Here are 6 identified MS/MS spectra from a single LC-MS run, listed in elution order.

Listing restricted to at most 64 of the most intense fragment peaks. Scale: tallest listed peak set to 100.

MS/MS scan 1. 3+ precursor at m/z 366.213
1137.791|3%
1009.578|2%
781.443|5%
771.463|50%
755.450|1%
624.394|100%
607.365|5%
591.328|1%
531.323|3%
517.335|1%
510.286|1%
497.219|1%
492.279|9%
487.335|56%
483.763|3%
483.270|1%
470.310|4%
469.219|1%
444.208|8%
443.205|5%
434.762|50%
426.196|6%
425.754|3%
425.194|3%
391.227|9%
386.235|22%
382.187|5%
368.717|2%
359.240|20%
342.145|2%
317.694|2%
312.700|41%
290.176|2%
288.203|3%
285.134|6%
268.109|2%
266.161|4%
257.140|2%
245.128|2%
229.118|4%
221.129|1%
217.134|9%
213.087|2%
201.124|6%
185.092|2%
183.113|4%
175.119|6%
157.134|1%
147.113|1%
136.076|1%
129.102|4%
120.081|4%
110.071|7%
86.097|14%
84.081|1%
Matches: {"IDPFHKAIR": "99%"}
PTMs: none; Protein match: Large ribosomal subunit protein eL15 (Rpl15, Q9CZM2); Termini: one end was not made by the enzyme
Labelled peaks:
  624.394 y5
  487.335 y4
  434.762 y7++
  771.463 y6
  312.700 y5++
  386.235 y6++
  359.240 y3
  86.097 imm. L/I
  217.134 int PF-CO
  492.279 y8++
  110.071 imm. H
  201.124 a2
  285.134 int FH
  175.119 y1
  607.365 y5-NH3
  382.187 int PFH
  470.310 y4-NH3
  120.081 imm. F
  266.161 int HK
  229.118 b2
  483.763 y8-NH3++
  288.203 y2
  257.140 int FH-CO
  245.128 int PF
  290.176 y7+++
  185.092 int DP-CO
  213.087 int DP
  510.286 int PFHK
  483.270 y8-H2O++
  84.081 imm. K-NH3

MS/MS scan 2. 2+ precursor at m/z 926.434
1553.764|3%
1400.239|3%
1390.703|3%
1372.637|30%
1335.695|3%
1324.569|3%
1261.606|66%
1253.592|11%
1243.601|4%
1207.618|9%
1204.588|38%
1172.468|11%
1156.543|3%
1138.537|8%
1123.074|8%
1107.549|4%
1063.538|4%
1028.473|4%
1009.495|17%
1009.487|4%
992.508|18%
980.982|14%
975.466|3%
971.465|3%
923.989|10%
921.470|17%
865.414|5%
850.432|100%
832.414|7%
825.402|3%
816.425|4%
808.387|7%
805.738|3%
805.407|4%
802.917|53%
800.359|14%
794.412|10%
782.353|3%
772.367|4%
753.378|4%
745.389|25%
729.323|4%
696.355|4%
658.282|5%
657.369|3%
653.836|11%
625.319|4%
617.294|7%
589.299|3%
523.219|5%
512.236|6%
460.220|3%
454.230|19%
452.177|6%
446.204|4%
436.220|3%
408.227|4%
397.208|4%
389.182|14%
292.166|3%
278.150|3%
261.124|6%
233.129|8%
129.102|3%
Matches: {"MAPYQGPDAAPGALDYKS": "99%"}
PTMs: none; Protein match: Alpha-actinin-4 (Actn4, P57780); Termini: one end was not made by the enzyme
Labelled peaks:
  850.432 y8
  1261.606 y13
  1204.588 y12
  1372.637 y14-NH3
  454.230 int PGALD
  992.508 y10
  921.470 y9
  389.182 int PYQ
  233.129 int PY-CO
  617.294 int PGALDY
  832.414 y8-H2O
  512.236 y4
  261.124 int PY
  658.282 int PYQGPD
  446.204 int PYQG
  625.319 y5
  1243.601 y13-H2O
  397.208 y3
  753.378 y7
  696.355 y6
  825.402 y16++
  292.166 int YK
  460.220 int APYQ

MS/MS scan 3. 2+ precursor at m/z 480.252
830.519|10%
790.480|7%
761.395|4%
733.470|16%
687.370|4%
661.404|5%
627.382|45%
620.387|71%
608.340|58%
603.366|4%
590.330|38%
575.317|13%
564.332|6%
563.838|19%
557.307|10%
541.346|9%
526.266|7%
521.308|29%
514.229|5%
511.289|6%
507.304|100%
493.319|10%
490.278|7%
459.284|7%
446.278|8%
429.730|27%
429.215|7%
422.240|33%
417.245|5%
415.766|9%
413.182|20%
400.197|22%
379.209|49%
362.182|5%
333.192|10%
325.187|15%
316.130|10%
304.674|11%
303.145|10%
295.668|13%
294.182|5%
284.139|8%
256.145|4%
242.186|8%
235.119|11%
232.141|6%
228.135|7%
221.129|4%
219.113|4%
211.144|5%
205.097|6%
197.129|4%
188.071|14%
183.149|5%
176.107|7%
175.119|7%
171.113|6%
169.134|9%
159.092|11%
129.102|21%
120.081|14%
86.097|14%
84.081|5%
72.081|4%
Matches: {"TPWELKW": "90%"}
PTMs: none; Termini: one end was not made by the enzyme
Labelled peaks:
  429.730 y6++
  86.097 imm. L/I
  575.317 y4
  159.092 imm. W
  557.307 y4-H2O
  333.192 y2
  446.278 y3
  171.113 a2
  205.097 y1
  514.229 b4
  84.081 imm. K-NH3
  761.395 y5

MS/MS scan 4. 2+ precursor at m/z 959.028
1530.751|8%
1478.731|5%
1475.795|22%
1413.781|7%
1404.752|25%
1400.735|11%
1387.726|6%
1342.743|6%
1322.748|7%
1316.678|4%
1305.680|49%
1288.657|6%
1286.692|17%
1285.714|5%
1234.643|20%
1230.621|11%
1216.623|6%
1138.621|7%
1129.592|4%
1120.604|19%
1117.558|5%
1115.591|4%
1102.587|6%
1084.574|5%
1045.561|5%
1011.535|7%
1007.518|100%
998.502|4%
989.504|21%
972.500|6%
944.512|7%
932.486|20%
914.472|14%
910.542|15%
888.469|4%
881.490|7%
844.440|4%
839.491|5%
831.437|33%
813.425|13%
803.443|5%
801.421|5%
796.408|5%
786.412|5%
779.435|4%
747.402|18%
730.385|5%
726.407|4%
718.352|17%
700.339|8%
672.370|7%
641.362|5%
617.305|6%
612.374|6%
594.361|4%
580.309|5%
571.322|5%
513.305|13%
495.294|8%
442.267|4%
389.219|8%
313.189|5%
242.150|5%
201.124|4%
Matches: {"SLLQAVANLPYKGGNTLTG": "90%"}
PTMs: none; Protein match: Collagen alpha-1(XII) chain (Col12a1, Q60847); Termini: one end was not made by the enzyme
Labelled peaks:
  1007.518 y10
  1305.680 y13
  1404.752 y14
  1475.795 y15
  989.504 y10-H2O
  1234.643 y12
  1120.604 y11
  747.402 y8
  910.542 b9
  513.305 b5
  389.219 int PYK
  495.294 b5-H2O
  1216.623 y12-H2O
  617.305 int PYKGGN
  612.374 b6
  1288.657 y13-NH3
  1387.726 y14-NH3
  1102.587 y11-H2O
  242.150 int LQ
  641.362 b12-NH3++
  313.189 int LQA
  201.124 b2
  594.361 b6-H2O
  779.435 b8-H2O
  442.267 b4

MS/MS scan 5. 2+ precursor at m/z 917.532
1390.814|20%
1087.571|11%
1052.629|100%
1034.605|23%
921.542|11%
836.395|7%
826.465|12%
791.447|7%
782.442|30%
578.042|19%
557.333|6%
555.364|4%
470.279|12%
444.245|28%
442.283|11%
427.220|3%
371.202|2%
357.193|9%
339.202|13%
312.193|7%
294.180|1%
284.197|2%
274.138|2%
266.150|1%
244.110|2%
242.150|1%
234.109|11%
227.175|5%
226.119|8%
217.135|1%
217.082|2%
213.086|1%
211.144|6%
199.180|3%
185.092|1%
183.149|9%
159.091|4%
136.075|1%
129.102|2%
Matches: {"LLGWIQNKVPQLPITN": "90%"}
PTMs: none; Protein match: Filamin-C (Flnc, Q8VHX6); Termini: one end was not made by the enzyme
Labelled peaks:
  1052.629 b9
  782.442 y7
  444.245 y4
  1034.605 b9-H2O
  1390.814 b12
  339.202 int PQL
  470.279 b4
  234.109 y2
  442.283 a4
  357.193 int LGW
  183.149 int LP-CO
  226.119 int PQ
  312.193 int PIT
  557.333 y5
  211.144 int LP
  227.175 b2
  159.091 imm. W
  427.220 y4-NH3
  199.180 a2
  284.197 b3
  244.110 int GW
  371.202 int QNK
  217.082 y2-NH3
  294.180 int PIT-H2O
  242.150 int IQ

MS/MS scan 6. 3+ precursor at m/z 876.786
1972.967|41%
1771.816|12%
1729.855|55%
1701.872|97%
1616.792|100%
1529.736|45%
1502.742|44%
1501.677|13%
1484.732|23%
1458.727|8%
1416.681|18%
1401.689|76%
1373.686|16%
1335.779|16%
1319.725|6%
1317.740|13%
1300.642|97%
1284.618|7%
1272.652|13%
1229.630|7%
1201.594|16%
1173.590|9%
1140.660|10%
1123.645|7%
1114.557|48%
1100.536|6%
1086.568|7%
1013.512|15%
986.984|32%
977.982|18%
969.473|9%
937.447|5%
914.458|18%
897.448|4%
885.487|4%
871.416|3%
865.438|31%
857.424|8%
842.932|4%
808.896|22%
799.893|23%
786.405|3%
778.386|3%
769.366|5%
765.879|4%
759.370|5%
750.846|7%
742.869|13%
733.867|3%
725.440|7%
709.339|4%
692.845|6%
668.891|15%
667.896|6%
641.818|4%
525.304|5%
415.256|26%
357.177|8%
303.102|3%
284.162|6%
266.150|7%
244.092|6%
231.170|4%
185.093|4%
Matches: {"VTGWGNLRETWTTNINEIQPSVL": "90%"}
PTMs: none; Protein match: Prothrombin (F2, P19221); Termini: one end was not made by the enzyme
Labelled peaks:
  1616.792 b14
  1701.872 a15
  1300.642 b11
  1401.689 b12
  1729.855 b15
  1114.557 b10
  1502.742 b13
  1972.967 b17
  986.984 b17++
  865.438 b15++
  415.256 y4
  1484.732 b13-H2O
  799.893 b14-H2O++
  808.896 b14++
  977.982 b17-H2O++
  1013.512 b9
  1272.652 a11
  742.869 b13-H2O++
  357.177 int INE
  266.150 int PSV-H2O
  1086.568 a10
  692.845 b12-NH3++
  284.162 int PSV
  244.092 int NE
  525.304 y5-H2O
  185.093 int PS
  231.170 y2
  641.818 b11-H2O++

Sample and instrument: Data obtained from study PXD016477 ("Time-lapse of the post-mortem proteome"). Source organism: Mus musculus. Dentaries cleaned, crushed, HCl-demineralised; pellet resuspended in ammonium bicarbonate/DTT/urea, trypsin digested; nano-LC C18 120 min gradient on Q Exactive, DDA top-10, label-free spectral counting. The sample: strain: CBB6F1; material: mandible (dentary); genotype: wild type; treatment: post-mortem at 21 °C; time: 24 h post-mortem. Protein cleavage by trypsin. The instrument in this experiment was Q Exactive.